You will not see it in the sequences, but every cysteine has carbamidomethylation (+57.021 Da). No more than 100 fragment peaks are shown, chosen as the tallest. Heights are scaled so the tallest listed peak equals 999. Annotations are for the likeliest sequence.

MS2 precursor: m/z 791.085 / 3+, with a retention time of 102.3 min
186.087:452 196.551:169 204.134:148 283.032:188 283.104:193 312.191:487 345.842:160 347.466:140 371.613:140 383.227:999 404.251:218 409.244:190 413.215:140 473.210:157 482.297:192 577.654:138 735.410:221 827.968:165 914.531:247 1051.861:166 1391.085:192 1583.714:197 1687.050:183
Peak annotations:
204.134,y2 +GK
404.251,y4 +TV
409.244,y8++
914.531,y9 +P
186.087,b2 +NA
413.215,b4 +NL
283.104,b3-NH3
312.191,int. LPT
Proposed peptide: NANLPTLGFTHYQPAQLTTVGK, probable, 90%
Modified residues: none
Explained intensity: 38%
Bonds covered: 6 of 21
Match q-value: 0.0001
Source protein: Adenylosuccinate lyase (ADSL, A0A671WJR6)
Protein's organism: Sparus aurata
Precursor neutral mass: 2370.233 Da

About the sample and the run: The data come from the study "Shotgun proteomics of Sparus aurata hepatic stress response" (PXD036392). Sampled organism(s): Sparus aurata. Sample conditions: material: liver; trial: hypoxia; time: 48 h. The digestion used trypsin. Acquisition was done on Q Exactive.